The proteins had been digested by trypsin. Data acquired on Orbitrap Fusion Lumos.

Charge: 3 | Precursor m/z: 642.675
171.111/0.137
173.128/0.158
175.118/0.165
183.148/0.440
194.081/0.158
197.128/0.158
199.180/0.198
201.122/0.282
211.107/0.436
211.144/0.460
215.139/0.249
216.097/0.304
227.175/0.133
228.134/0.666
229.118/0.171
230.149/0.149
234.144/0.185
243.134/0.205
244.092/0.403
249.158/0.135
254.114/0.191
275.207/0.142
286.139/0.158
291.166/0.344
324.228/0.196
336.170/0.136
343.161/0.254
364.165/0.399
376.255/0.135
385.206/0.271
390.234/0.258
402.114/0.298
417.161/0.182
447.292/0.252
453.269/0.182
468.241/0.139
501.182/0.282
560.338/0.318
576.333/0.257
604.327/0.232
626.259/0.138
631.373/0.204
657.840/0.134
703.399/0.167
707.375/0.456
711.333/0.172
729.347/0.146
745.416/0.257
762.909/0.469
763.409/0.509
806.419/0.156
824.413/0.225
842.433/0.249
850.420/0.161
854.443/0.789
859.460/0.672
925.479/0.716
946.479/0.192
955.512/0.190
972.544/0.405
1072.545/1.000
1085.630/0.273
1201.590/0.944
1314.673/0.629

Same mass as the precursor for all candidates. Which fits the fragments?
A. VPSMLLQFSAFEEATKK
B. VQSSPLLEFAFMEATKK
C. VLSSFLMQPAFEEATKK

Candidate B: VQSSPLLEFAFMEATKK. b and y ions with a match: 5 for A, 14 for B and 4 for C.

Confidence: 0.99
Marked peaks:
1072.545 y9
1201.590 y10
854.443 y7
925.479 y8
228.134 b2
1314.673 y11
763.409 y13²⁺ 13C
762.909 y13²⁺
707.375 y6
211.107 b2-NH3
385.206 internal-SSPL
576.333 y5
447.292 y4
324.228 internal-PLL
453.269 internal-PLLE
806.419 y14²⁺
275.207 y2
376.255 y3
657.840 y11²⁺